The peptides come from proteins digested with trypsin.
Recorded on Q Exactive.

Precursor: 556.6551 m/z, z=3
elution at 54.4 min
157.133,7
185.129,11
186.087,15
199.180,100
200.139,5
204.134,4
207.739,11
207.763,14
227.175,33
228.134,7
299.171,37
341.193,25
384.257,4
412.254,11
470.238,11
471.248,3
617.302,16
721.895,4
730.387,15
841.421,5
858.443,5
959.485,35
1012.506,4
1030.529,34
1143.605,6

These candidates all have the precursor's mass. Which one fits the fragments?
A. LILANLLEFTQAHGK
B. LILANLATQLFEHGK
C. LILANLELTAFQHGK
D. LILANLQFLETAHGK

The answer is B. Per candidate, the matched b and y ions number 5 for A, 10 for B, 5 for C and 5 for D.

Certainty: high, 99%
Peaks accounted for: {"204.134": "y2", "341.193": "y3", "470.238": "y4", "617.302": "y5", "730.387": "y6", "858.443": "y7", "959.485": "y8", "1030.529": "y9", "1143.605": "y10", "227.175": "b2", "841.421": "y7-NH3", "471.248": "y8-H2O²⁺", "199.180": "a2", "157.133": "internal LA-CO", "185.129": "internal LA", "186.087": "internal AN", "200.139": "internal NL-CO", "228.134": "internal NL", "299.171": "internal LAN", "412.254": "internal ILAN"}